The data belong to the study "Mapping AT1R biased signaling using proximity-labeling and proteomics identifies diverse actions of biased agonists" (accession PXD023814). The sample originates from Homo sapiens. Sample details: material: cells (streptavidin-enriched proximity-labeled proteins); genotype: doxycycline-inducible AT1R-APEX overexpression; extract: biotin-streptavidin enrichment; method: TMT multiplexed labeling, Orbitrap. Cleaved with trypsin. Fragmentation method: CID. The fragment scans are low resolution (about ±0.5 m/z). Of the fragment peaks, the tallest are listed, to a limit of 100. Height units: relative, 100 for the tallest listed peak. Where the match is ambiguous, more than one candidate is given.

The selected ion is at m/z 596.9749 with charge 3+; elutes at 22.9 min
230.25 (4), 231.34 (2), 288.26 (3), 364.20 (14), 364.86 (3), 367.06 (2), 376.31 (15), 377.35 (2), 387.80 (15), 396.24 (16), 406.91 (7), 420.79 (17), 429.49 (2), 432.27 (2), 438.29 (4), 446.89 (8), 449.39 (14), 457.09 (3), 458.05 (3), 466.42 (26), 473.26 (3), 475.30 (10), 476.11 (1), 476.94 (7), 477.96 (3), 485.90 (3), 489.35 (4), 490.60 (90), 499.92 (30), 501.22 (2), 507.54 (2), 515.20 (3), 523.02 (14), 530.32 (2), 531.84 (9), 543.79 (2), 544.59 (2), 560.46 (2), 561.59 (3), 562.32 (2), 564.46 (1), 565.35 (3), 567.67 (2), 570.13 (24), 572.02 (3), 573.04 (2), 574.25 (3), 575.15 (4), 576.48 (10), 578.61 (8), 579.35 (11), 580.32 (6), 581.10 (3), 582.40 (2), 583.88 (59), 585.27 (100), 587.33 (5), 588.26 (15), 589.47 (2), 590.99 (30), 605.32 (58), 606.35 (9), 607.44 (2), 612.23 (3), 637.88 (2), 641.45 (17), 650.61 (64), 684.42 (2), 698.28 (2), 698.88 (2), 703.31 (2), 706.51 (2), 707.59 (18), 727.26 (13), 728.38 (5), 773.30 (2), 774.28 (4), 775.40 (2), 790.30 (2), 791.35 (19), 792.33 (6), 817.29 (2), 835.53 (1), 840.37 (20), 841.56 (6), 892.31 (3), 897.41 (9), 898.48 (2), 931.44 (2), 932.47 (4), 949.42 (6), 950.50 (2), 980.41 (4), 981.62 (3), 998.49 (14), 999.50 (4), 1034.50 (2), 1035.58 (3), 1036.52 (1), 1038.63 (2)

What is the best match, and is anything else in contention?
[+229.1629]-HNMDIGTWDNK[+229.1629] [secure, 99%]

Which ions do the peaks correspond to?
y1 at 376.31; y3 at 605.32; y4 at 791.35; y4++ at 396.24; y5 at 892.31; y5++ at 446.89; y6 at 949.42; y6++ at 475.30; y7++ at 531.84; b3 at 612.23; b4 at 727.26; b4++ at 364.20; b5 at 840.37; b5++ at 420.79; b6 at 897.41; b6++ at 449.39; b7 at 998.49; b7++ at 499.92; b9++ at 650.61; b10++ at 707.59; y3-H2O at 587.33; y3-NH3 at 588.26; y6-H2O++ at 466.42; b8-H2O++ at 583.88; b9-H2O++ at 641.45; y2 or b7-H2O++ at 490.60; precursor-H2O+++ at 590.99; y1 iso1 at 377.35; y3 iso1 at 606.35; b4 iso1 at 728.38; y4 iso1 at 792.33; b5 iso1 at 841.56; b6 iso1 at 898.48; y6 iso1 at 950.50; b7 iso1 at 999.50

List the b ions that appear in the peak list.
b3, b4, b5, b6, b7, b9 and b10.